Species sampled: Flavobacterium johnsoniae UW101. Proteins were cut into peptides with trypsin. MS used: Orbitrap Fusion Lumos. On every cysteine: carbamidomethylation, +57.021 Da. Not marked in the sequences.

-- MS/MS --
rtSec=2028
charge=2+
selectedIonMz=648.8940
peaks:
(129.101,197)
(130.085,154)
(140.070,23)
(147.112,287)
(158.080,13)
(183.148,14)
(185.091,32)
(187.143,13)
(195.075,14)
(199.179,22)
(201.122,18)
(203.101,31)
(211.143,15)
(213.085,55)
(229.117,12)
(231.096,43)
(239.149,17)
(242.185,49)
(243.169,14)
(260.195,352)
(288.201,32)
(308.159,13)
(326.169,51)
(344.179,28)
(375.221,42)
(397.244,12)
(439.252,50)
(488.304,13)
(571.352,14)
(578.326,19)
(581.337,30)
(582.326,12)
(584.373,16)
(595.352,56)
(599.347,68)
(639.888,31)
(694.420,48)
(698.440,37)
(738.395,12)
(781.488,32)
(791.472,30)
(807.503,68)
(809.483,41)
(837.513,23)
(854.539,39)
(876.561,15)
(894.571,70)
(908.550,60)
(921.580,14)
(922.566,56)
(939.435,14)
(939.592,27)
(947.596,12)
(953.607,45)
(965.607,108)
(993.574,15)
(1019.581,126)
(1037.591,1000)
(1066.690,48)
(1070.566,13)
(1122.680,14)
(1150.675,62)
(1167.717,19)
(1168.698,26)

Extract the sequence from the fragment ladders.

The neutral mass is 1295.773 Da for the 2+ precursor at m/z 648.8940.

y series, C-terminal end first, starting from the mass of water plus a proton (19.018):
y1 147.112: +128.094 = K
y2 260.195: +113.083 = L/I
y3 375.221: +115.026 = D
y4 488.304: +113.083 = L/I
y6 698.440: +210.136 = tentatively L/I + P, order unknown
y7 854.539: +156.099 = R
y8 953.607: +99.068 = V
y9 1066.690: +113.083 = L/I
From the final y ion to the full peptide (MH+): 230.09 = tentatively E + T, or M + V, order unknown

Starting from a proton (1.007), the b series reads from the N-terminus:
b2 231.096: +230.089 = tentatively E + T, order unknown
b3 344.179: +113.083 = L/I
b5 599.347: +255.168 = tentatively R + V, order unknown
b7 809.483: +210.136 = tentatively L/I + P, order unknown
b8 922.566: +113.083 = L/I
b9 1037.591: +115.025 = D
b10 1150.675: +113.084 = L/I
MH+ - H2O - last b ion: 128.10 = K

Combined: <230.089>LVR<210.136>LDLK. These steps give only the mass of each gap. I and L are not distinguished.

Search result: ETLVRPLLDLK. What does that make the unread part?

ET accounts for the 230.089 gap (calc. 230.090).
PL accounts for the 210.136 gap (calc. 210.137).
The peptide's calculated mass is 1295.781 Da.

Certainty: high
Fragment ions: y1 at 147.112 | y2 at 260.195 | y3 at 375.221 | y4 at 488.304 | y6 at 698.440 | y7 at 854.539 | y8 at 953.607 | y9 at 1066.690 | y10++ at 584.373 | b2 at 231.096 | b3 at 344.179 | b5 at 599.347 | b7 at 809.483 | b8 at 922.566 | b9 at 1037.591 | b10 at 1150.675 | y1-H2O at 129.101 | y1-NH3 at 130.085 | y2-H2O at 242.185 | y2-NH3 at 243.169 | y7-NH3 at 837.513 | b2-H2O at 213.085 | b3-H2O at 326.169 | b5-H2O at 581.337 | b5-NH3 at 582.326 | b7-H2O at 791.472 | b9-H2O at 1019.581 | a2 at 203.101 | a5 at 571.352 | a7 at 781.488 | a8 at 894.571 | a10 at 1122.680 | prec-H2O++ at 639.888 | internal-PL-CO at 183.148 | internal-LD-CO at 201.122 | internal-PL at 211.143 | internal-LD at 229.117 | internal-PLLD at 439.252